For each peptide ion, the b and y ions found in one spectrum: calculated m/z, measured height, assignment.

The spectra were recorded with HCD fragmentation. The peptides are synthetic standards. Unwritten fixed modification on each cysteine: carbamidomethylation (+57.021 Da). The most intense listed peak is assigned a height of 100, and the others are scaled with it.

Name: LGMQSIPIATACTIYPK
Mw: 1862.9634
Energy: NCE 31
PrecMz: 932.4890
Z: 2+
mz_array: [147.113,171.113,244.166,302.153,407.229,430.212,517.244,520.313,617.829,621.361,630.328,781.391,852.428,953.476,1024.513,1137.597,1234.650,1347.734,1434.766]
intensity_array: [2,2,11,5,8,11,9,3,1,1,4,6,3,5,8,1,100,4,6]
annotation: ["y1","b2","y2","b3","y3","b4","b5","y4","y11^2","y5","b6","y6","y7","y8","y9","y10","y11","y12","y13"]

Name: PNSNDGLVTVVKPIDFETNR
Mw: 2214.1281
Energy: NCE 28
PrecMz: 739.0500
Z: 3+
mz_array: [175.119,212.103,299.135,390.210,413.178,496.246,519.252,528.205,560.293,609.828,659.362,661.359,666.321,698.310,709.886,759.420,775.415,781.348,797.379,815.962,844.473,898.427,901.986,959.007,991.484,997.495,1002.523,1059.545,1096.563,1119.579,1218.648]
intensity_array: [7,39,11,5,5,29,2,14,21,30,6,4,18,8,19,17,5,13,11,3,29,11,11,17,100,10,45,28,12,15,16]
annotation: ["y1","b2","b3","y3","b4","y8^2","y4","b5","y9^2","y10^2","y11^2","b13^2","y5","b7","y12^2","y13^2","b15^2","y6","b8","y14^2","y15^2","b9","y16^2","y17^2","y8","b10","y18^2","y19^2","b11","y9","y10"]

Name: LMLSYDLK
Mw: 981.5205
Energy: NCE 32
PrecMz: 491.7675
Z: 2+
mz_array: [147.113,245.132,260.197,358.216,369.705,375.224,435.225,445.248,538.287,625.319,723.338,738.403,869.444]
intensity_array: [10,35,34,2,1,13,1,1,13,43,1,100,33]
annotation: ["y1","b2","y2","b3","y6^2","y3","y7^2","b4","y4","y5","b6","y6","y7"]